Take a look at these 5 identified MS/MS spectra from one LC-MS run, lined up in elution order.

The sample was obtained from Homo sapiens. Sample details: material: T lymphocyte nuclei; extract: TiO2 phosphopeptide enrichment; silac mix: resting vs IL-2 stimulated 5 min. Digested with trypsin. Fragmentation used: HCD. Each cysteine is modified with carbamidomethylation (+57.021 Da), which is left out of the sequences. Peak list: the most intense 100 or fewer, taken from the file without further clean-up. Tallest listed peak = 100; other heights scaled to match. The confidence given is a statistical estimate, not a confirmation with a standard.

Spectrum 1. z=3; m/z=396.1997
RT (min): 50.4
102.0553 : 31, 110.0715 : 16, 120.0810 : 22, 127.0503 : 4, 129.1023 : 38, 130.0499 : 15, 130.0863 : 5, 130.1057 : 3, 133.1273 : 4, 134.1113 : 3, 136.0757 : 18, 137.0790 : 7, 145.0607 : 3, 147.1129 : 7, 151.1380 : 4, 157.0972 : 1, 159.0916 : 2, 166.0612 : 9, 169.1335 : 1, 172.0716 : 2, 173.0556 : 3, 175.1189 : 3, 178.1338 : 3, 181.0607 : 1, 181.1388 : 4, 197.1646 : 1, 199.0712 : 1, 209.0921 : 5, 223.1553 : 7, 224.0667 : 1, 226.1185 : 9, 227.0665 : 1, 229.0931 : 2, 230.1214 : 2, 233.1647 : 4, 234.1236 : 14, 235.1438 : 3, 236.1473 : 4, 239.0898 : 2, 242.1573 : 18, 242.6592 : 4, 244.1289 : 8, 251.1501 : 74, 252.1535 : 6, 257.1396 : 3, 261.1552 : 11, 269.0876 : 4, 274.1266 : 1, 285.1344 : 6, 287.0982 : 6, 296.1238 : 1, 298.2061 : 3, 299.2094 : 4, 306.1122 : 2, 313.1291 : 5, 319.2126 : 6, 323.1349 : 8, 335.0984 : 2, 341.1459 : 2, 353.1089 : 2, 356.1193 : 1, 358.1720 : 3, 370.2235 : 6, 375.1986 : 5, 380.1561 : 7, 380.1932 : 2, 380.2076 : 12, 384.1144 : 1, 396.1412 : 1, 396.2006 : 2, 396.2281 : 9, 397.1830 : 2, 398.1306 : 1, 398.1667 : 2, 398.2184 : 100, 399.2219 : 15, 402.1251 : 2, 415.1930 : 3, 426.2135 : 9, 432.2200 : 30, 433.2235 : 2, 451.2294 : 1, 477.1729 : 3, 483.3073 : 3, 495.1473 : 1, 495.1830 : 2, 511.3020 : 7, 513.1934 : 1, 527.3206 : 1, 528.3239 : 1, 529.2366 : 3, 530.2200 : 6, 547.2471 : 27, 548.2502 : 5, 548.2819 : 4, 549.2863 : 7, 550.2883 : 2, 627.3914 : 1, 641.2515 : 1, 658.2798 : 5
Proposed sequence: LHFLEN[Deamidated]GNNK
Chance of being right: 99%
Runners-up: none close
Chemical formula: C52H79N15O17; Protein: Kinesin-like protein KIF14 (KIF14, Q15058); Stretches of unproven order: L1-H2
Peak labels:
398.22  b3
251.15  b2
129.10  y1-H2O
102.06  imm E
432.22  y4
547.25  y5
120.08  imm F
110.07  imm H
399.22  b3 M+1
380.21  b3-H2O
261.16  y2
244.13  y2-NH3
223.16  a2
511.30  b4
147.11  y1
252.15  b2 M+1
530.22  y5-NH3
285.13  internal HF
287.10  internal N[Deamidated]GN
370.22  a3
130.09  y1-NH3
375.20  y3
658.28  y6-H2O
548.25  y5 M+1
483.31  a4
415.19  y4-NH3
145.06  internal N[Deamidated]G-CO
257.14  internal HF-CO
130.11  y1-H2O M+1
358.17  y3-NH3
173.06  internal N[Deamidated]G
396.20  precursor(3+)
172.07  internal GN
433.22  y4 M+1
229.09  internal NN
274.13  y5(2+)

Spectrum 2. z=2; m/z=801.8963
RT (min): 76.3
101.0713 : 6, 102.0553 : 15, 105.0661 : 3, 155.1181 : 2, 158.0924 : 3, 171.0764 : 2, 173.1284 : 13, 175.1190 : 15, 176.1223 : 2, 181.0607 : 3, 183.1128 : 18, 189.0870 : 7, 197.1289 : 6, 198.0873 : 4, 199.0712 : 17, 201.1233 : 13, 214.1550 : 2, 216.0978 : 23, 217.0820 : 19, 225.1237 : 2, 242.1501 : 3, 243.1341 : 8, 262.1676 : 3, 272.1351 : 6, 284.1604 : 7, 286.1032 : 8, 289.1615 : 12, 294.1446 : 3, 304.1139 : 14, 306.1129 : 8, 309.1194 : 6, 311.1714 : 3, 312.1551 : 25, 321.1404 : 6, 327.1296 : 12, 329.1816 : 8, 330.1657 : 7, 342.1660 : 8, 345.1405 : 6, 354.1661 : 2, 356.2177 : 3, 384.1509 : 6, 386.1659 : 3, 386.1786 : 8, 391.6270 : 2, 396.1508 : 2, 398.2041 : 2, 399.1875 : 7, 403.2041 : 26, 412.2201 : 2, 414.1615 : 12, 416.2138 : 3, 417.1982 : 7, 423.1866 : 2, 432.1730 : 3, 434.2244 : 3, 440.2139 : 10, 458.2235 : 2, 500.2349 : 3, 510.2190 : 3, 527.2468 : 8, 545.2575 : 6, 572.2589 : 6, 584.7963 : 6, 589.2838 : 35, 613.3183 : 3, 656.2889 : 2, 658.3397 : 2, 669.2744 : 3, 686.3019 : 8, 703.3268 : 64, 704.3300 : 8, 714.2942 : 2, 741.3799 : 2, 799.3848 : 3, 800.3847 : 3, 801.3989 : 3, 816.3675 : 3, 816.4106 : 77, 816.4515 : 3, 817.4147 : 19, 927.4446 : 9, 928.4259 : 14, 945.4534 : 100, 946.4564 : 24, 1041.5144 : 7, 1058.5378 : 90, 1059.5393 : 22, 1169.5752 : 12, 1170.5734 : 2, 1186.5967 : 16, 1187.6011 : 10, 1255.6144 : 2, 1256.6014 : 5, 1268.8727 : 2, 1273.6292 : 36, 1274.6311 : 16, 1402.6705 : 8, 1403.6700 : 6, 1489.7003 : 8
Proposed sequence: LSESQLELNWNNR
Chance of being right: 99%
Runners-up: none close
Chemical formula: C68H107N21O24; Protein: Cytokine receptor common subunit gamma (IL2RG, P31785); Stretches of unproven order: none
Peak labels:
945.45  y7
1058.54  y8
816.41  y6
703.33  y5
1273.63  y10
589.28  y4
403.20  y3
312.16  b3-H2O
946.46  y7 M+1
216.10  internal SQ
1059.54  y8 M+1
817.41  y6 M+1
217.08  internal SE
183.11  b2-H2O
199.07  internal SE-H2O
1186.60  y9
1274.63  y10 M+1
102.06  imm E
175.12  y1
928.43  y7-NH3
304.11  internal SES
201.12  b2
173.13  a2
289.16  y2
327.13  internal ESQ-H2O
1169.58  y9-NH3
1187.60  y9 M+1
927.44  y7-H2O
286.10  internal SES-H2O
329.18  internal SQL
1402.67  y11
386.18  y3-NH3
527.25  b5-H2O
686.30  y5-NH3
1489.70  y12
704.33  y5 M+1
243.13  internal LE
417.20  b4
189.09  internal SE-CO
399.19  b4-H2O
1041.51  y8-NH3
330.17  b3
545.26  b5
101.07  imm Q
584.80  y9-H2O(2+)
1403.67  y11 M+1
345.14  internal ESQ
272.14  y2-NH3
572.26  y4-NH3
1256.60  y10-NH3
198.09  internal SQ-H2O
799.38  y6-NH3
432.17  internal SESQ
158.09  y1-NH3
356.22  internal LEL
242.15  internal QL
800.38  y6-NH3 M+1
311.17  internal SQL-H2O
1170.57  y9-NH3 M+1
458.22  internal ESQL
658.34  b6
225.12  internal LE-H2O
176.12  y1 M+1
214.16  internal QL-CO
1255.61  y10-H2O

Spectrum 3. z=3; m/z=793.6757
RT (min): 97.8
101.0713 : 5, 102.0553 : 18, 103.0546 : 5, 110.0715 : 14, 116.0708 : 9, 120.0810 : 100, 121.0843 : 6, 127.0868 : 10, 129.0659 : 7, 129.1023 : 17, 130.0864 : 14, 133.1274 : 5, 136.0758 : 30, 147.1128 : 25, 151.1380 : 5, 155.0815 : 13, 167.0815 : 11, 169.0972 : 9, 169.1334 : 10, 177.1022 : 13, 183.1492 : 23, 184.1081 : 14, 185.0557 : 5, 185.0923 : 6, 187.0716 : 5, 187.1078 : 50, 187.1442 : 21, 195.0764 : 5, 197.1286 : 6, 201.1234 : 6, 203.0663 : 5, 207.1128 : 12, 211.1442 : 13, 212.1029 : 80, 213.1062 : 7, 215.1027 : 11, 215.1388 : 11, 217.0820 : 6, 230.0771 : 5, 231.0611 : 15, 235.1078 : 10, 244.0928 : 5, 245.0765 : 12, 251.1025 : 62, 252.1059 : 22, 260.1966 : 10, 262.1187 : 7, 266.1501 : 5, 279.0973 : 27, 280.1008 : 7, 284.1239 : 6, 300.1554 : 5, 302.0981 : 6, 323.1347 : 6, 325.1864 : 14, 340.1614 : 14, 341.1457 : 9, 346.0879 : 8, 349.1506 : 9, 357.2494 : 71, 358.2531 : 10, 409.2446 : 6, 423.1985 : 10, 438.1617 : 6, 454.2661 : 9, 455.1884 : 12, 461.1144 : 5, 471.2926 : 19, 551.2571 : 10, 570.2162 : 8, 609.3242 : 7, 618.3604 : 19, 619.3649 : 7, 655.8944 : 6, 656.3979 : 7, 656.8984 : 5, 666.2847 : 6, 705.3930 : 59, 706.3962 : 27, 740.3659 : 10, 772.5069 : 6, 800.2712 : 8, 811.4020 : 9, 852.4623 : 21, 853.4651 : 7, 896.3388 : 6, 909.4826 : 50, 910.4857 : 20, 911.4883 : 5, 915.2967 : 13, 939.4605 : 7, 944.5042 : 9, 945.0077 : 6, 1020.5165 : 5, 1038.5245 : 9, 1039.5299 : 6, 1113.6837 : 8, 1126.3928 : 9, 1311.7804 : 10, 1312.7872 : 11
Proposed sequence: DVPNPNQDDDDDEGFSFNPLK picked at isotope +1
Chance of being right: 90%
Runners-up: none close
Chemical formula: C101H144N26O41; Protein: Nuclear cap-binding protein subunit 1 (NCBP1, Q09161); Stretches of unproven order: D1-V2, P3-D12
Peak labels:
120.08  imm F
357.25  y3
705.39  y6
187.11  a2
909.48  y8
706.40  y6 M+1
147.11  y1
852.46  y7
910.49  y8 M+1
471.29  y4
618.36  y5
102.06  imm E
129.10  y1-H2O
130.09  y1-NH3
325.19  internal NPL
340.16  internal PNQ
455.19  internal PNQD
215.10  b2
551.26  internal PNPNQ
260.20  y2
423.20  internal PNPN
358.25  y3 M+1
454.27  y4-NH3
1038.52  y9
349.15  internal SFN
346.09  internal DDD
570.22  internal PNQDD
619.36  y5 M+1
853.47  y7 M+1
302.10  internal DEG
121.08  imm F M+1
666.28  internal PNPNQD
1039.53  y9 M+1
101.07  imm Q
461.11  internal DDDD
1020.52  y9-H2O
911.49  y8 M+2

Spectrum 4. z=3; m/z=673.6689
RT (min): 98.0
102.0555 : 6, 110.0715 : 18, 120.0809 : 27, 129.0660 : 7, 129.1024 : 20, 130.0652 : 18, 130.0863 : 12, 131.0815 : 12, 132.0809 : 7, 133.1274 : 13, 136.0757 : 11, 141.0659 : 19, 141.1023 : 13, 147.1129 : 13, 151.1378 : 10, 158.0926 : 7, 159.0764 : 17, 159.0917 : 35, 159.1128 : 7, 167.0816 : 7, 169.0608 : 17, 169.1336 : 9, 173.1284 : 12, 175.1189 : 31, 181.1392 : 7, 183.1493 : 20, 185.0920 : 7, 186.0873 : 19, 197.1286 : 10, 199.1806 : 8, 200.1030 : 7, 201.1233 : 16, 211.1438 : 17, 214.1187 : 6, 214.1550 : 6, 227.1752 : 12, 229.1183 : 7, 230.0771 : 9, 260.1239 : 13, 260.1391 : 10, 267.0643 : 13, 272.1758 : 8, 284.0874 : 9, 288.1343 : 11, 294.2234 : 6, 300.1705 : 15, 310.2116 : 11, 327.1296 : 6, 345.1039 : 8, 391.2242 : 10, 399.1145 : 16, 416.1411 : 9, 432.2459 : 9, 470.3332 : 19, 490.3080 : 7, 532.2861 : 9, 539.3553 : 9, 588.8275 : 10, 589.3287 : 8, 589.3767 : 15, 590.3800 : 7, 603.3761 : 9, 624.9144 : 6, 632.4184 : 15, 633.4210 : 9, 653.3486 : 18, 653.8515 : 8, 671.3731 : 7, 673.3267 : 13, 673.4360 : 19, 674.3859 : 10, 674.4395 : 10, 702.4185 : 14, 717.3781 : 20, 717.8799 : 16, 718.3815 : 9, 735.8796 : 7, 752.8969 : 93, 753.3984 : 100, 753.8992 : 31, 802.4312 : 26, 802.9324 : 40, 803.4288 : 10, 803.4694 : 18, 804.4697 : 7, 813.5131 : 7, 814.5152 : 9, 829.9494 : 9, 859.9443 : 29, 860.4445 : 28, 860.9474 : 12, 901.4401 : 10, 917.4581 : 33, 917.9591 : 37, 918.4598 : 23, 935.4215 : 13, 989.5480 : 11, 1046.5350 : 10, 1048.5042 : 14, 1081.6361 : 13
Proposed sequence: ANDDVAQEIAERGSQFIR
Chance of being right: 99%
Runners-up: none close
Chemical formula: C84H135N27O31; Protein: Protein O-glucosyltransferase 1 (POGLUT1, Q8NBL1); Stretches of unproven order: A1-N2, A10-E11, R12-I17
Peak labels:
753.40  y13(2+) M+1
752.90  y13(2+)
802.93  y14(2+) M+1
917.96  y16(2+) M+1
917.46  y16(2+)
175.12  y1
753.90  y13(2+) M+2
859.94  y15(2+)
860.44  y15(2+) M+1
120.08  imm F
802.43  y14(2+)
918.46  y16(2+) M+2
717.38  y12(2+)
186.09  b2
653.35  y11(2+)
169.06  b2-NH3
399.11  b4-NH3
717.88  y12(2+) M+1
860.95  y15(2+) M+2
588.83  y10(2+)
1046.54  y9-NH3
803.43  y14(2+) M+2
718.38  y12(2+) M+2
416.14  b4
284.09  b3-NH3
432.25  y7(2+)
532.29  y9(2+)
653.85  y11(2+) M+1
589.33  y10(2+) M+1
345.10  internal NDD
158.09  a2
102.06  imm E

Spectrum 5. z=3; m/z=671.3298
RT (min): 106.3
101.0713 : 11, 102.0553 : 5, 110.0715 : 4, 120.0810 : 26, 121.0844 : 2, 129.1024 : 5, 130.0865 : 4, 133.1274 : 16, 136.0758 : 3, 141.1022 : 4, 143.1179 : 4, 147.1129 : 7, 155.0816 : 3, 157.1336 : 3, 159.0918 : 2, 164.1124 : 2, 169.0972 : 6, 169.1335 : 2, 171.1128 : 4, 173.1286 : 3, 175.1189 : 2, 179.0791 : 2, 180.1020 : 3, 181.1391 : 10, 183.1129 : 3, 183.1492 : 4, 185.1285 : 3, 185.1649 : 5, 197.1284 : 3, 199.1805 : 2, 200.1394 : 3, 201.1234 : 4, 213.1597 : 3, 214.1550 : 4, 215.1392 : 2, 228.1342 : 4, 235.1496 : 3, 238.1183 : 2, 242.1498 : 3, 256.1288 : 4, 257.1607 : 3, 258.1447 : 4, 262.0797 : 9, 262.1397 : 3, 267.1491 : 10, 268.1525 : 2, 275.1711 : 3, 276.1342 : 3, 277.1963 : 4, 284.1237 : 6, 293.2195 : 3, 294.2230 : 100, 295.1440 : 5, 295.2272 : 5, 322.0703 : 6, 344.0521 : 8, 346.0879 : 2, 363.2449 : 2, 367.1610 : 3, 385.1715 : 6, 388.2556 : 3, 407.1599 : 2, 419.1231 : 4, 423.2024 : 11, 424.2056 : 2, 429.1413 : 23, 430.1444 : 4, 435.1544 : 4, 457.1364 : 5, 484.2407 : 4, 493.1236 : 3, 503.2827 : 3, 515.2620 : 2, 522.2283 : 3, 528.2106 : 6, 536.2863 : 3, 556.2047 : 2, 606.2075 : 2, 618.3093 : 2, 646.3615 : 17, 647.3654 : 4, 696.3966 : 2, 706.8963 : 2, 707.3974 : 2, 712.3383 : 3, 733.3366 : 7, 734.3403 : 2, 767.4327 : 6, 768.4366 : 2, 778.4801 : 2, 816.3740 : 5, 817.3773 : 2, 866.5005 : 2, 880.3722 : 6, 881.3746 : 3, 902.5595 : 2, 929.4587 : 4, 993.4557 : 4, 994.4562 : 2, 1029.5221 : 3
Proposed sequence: FFQIPASEVLM[Oxidation]DDDLQK
Chance of being right: 99%
Runners-up: none close
Chemical formula: C90H138N20O30S; Protein: Protection of telomeres protein 1 (POT1, Q9NUX5); Stretches of unproven order: P5-V9
Peak labels:
120.08  imm F
101.07  imm Q
423.20  b3
267.15  a2
147.11  y1
733.34  y6
880.37  y7
129.10  y1-H2O
295.14  b2
102.06  imm E
816.37  y7-CH4SO
929.46  y8-CH4SO
993.46  y8
258.14  y2-NH3
130.09  y1-NH3
881.37  y7 M+1
275.17  y2
388.26  y3
536.29  b4
503.28  y4
257.16  y2-H2O
618.31  y5
424.21  b3 M+1
994.46  y8 M+1
817.38  y7-CH4SO M+1
121.08  imm F M+1
734.34  y6 M+1
268.15  a2 M+1